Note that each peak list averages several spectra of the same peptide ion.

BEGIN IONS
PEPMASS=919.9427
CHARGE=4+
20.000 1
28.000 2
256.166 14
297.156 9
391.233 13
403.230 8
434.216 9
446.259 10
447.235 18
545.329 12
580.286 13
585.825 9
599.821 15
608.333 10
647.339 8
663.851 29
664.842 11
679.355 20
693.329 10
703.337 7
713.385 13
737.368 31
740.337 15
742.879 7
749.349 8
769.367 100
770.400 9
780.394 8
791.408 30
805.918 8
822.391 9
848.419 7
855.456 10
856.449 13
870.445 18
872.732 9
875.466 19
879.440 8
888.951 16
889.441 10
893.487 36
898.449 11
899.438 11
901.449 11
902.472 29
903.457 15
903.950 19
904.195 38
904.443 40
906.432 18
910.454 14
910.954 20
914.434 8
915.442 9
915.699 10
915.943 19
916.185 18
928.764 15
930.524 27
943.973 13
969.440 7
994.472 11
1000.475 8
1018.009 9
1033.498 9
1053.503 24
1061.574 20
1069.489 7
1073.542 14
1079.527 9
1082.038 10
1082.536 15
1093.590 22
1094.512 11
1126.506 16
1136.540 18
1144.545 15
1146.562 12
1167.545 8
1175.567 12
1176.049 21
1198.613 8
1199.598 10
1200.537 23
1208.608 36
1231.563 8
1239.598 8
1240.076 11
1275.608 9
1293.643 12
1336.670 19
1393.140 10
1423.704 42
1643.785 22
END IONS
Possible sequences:
- GKEQHVTIPAHQVNAEFFEEGKM(+15.99)FDGSSIGGWK (prob. 0.99)
PTMs: oxidation on M23; Formula: C164H242N44O51S; Bond coverage: 19 of 32; Organism: Escherichia coli
Peak assignments:
| m/z | ion |
|---|---|
| 447.235 | y4 |
| 791.408 | y8 |
| 906.432 | y9 |
| 1053.503 | y10 |
| 1200.537 | y11 |
| 693.329 | y13²⁺ |
| 969.440 | y17²⁺ |
| 1069.489 | y19²⁺ |
| 1126.506 | y20²⁺ |
| 1176.049 | y21²⁺ |
| 1240.076 | y22²⁺ |
| 872.732 | y23³⁺ |
| 928.764 | y25³⁺ |
| 580.286 | b5 |
| 679.355 | b6 |
| 780.394 | b7 |
| 893.487 | b8 |
| 1061.574 | b10 |
| 599.821 | b11²⁺ |
| 663.851 | b12²⁺ |
| 713.385 | b13²⁺ |
| 770.400 | b14²⁺ |
| 805.918 | b15²⁺ |
| 870.445 | b16²⁺ |
| 943.973 | b17²⁺ |
| 1082.038 | b19²⁺ |
| 1146.562 | b20²⁺ |
| 1136.540 | y11-CH4SO |
| 749.349 | y14-NH3²⁺ |
| 1094.512 | y20-CH4SO²⁺ |
| 1231.563 | y22-NH3²⁺ |
| 297.156 | b3-H2O |
| 875.466 | b8-H2O |
| 903.950 | parent-CH4SO⁴⁺ |
| 915.442 | parent-H2O⁴⁺ |
| 915.699 | parent-NH3⁴⁺ |
| 434.216 | internal PAHQ |
| 904.195 | parent-CH4SO⁴⁺ iso1 |
| 904.443 | parent-CH4SO⁴⁺ iso2 |
| 915.943 | parent-NH3⁴⁺ iso1 |
| 916.185 | parent-NH3⁴⁺ iso2 |
| 1082.536 | b19²⁺ iso1 |

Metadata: Source organism: Escherichia coli. Fragmentation = HCD.